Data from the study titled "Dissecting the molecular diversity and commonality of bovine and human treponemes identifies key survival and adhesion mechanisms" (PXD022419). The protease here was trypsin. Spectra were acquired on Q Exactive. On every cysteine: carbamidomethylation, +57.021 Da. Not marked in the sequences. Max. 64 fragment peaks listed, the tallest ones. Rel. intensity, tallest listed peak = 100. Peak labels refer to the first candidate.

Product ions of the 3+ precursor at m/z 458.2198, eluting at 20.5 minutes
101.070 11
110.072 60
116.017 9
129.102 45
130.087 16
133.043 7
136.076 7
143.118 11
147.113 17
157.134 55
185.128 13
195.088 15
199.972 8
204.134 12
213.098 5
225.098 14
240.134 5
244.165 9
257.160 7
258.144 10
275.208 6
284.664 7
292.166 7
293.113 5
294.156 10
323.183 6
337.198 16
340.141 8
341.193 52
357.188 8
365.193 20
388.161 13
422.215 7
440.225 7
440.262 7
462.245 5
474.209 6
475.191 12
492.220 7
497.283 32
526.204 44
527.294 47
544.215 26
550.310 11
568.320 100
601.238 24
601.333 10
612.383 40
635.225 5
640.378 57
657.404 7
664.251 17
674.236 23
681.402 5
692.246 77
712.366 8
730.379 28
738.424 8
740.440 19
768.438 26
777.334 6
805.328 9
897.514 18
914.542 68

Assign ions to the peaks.
147.113 -> y1 +K, 204.134 -> y2 +G, 341.193 -> y3 +H, 440.262 -> y4 +V, 497.283 -> y5 +G, 568.320 -> y6 +A, 284.664 -> y6++, 681.402 -> y7 +I, 738.424 -> y8 +G, 225.098 -> b2 +HS, 388.161 -> b3 +Y, 475.191 -> b4 +S, 635.225 -> b5 +C, 692.246 -> b6 +G, 805.328 -> b7 +I, 129.102 -> y1-H2O, 130.087 -> y1-NH3, 323.183 -> y3-H2O, 674.236 -> b6-H2O, 664.251 -> a6, 777.334 -> a7, 294.156 -> internal GVH, 365.193 -> internal AGVH, 110.072 -> imm H, 133.043 -> imm C(cam), 136.076 -> imm Y

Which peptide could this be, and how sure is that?
  HSYSCGIAGVHGK [very strong]
Probably mixed in: RAEIGLQK, 2+, precursor 457.77. Ions: 357.188 -> b3, 527.294 -> b5, 640.378 -> b6, 768.438 -> b7